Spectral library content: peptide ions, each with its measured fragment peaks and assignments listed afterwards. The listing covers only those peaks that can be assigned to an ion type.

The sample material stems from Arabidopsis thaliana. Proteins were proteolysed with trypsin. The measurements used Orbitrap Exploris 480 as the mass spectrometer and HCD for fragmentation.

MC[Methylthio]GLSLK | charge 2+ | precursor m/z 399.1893
129.102 21 (y1-H2O), 130.087 10 (y1-NH3), 143.119 6 (internal-GL-CO), 147.113 24 (y1), 171.113 5 (internal-GL), 173.128 4 (internal-LS-CO),
201.123 4 (internal-LS), 240.136 5 (internal-GLS-H2O), 253.050 23 (a2), 258.146 10 (internal-GLS), 260.197 23 (y2), 281.046 5 (b2),
320.110 7 (internal-C[Methylthio]GL), 347.230 28 (y3), 407.143 15 (internal-C[Methylthio]GLS), 517.335 47 (y5), 666.334 100 (y6)
Reliability: secure

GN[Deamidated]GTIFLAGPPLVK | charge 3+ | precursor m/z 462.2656
120.081 97 (imm(F)), 127.087 18 (internal-GP-CO), 129.066 10 (internal-AG), 147.113 21 (y1), 155.082 15 (internal-GP), 173.056 9 (b2),
183.150 9 (internal-PL-CO), 211.145 18 (internal-PL), 233.165 10 (internal-IF-CO), 246.182 13 (y2), 252.135 13 (internal-GPP), 261.162 11 (internal-IF),
277.190 33 (y5++), 308.198 15 (internal-PPL), 313.115 18 (b4-H2O), 365.221 14 (internal-GPPL), 407.267 10 (internal-PPLV), 416.216 14 (a5),
426.200 22 (b5-H2O), 444.211 13 (b5), 456.319 38 (y4), 553.373 65 (y5), 563.283 15 (a6), 573.269 28 (b6-H2O),
591.275 15 (b6), 610.394 83 (y6), 681.432 100 (y7), 686.354 10 (b7-H2O), 794.514 16 (y8)
Reliability: secure

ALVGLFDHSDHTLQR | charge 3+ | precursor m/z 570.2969
120.081 17 (imm(F)), 157.134 100 (a2), 175.120 18 (y1), 185.129 59 (b2), 253.094 6 (internal-DH), 270.182 7 (internal-LVG),
416.263 7 (y3), 488.244 12 (y8-H2O++), 497.247 37 (y8++), 517.311 10 (y4), 554.763 10 (y9++), 628.295 23 (y10++),
654.371 27 (y5), 684.839 16 (y11++), 704.343 23 (y12-H2O++), 713.349 78 (y12++), 753.876 10 (y13-H2O++), 754.379 11 (y13-H2O++ M+1),
762.883 42 (y13++), 763.383 44 (y13++ M+1), 769.398 12 (y6), 856.430 34 (y7), 993.485 15 (y8), 1108.514 11 (y9),
1255.578 8 (y10)
Reliability: secure

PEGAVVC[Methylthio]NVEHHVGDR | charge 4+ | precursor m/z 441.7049
175.120 45 (y1), 199.109 14 (a2), 227.103 27 (b2), 249.099 10 (internal-EH-H2O), 264.048 32 (internal-C[Methylthio]N), 267.108 9 (internal-EH),
284.125 38 (b3), 292.152 14 (y5++), 327.167 24 (a4), 347.168 38 (y3), 355.162 98 (b4), 360.682 44 (y6++),
416.197 20 (y7-H2O++), 425.203 24 (y7++), 426.236 44 (a5), 446.237 41 (y4), 454.231 100 (b5), 474.737 27 (y8++),
523.245 15 (y9-NH3++), 525.305 11 (a6), 531.759 34 (y9++), 553.299 27 (b6), 583.296 76 (y5), 597.745 18 (y10-NH3++),
606.257 54 (y10++), 720.355 48 (y6), 849.400 27 (y7)
Reliability: secure